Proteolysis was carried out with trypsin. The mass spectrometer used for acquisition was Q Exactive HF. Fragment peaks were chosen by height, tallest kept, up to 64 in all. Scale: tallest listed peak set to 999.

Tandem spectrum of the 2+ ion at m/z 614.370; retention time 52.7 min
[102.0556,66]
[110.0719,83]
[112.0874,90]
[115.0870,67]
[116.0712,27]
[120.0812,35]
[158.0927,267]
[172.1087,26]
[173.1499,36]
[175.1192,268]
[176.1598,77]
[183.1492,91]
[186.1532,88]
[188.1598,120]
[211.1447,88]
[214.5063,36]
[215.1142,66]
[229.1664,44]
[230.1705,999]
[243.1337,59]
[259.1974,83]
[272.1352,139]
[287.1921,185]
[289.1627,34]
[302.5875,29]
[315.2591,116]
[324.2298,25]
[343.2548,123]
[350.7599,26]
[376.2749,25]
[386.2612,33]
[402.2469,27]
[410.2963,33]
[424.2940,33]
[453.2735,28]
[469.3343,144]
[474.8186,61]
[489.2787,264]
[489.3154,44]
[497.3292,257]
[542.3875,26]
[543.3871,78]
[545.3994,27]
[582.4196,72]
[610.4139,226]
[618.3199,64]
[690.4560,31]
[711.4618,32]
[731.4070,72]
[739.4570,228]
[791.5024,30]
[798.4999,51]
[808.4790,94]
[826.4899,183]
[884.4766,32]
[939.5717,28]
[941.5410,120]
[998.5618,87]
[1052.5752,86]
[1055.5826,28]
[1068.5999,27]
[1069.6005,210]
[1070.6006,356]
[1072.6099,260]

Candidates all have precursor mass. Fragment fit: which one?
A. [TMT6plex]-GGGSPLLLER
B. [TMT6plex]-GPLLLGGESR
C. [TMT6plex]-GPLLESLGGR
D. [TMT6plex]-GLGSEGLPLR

Chosen: C ([TMT6plex]-GPLLESLGGR). Number of matched b and y ions: 3 for A, 7 for B, 13 for C and 3 for D.

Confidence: almost certain
Assigned peaks: 230.1705 = tag ion; 175.1192 = y1+; 158.0927 = y1-NH3+; 489.2787 = y5+; 497.3292 = b3+; 739.4570 = b5+; 610.4139 = b4+; 287.1921 = b1+; 826.4899 = b6+; 469.3343 = a3+; 272.1352 = y3-NH3+; 941.5410 = y9+; 808.4790 = b6-H2O+; 183.1492 = int(PL-CO); 112.0874 = immonium R-NH3; 211.1447 = int(PL); 259.1974 = a1+; 582.4196 = a4+; 731.4070 = y7+; 215.1142 = y2-NH3+; 102.0556 = immonium E; 618.3199 = y6+; 243.1337 = int(LE); 289.1627 = y3+; 711.4618 = a5+; 453.2735 = int(PLLE); 939.5717 = b7+; 402.2469 = y4+; 324.2298 = int(PLL)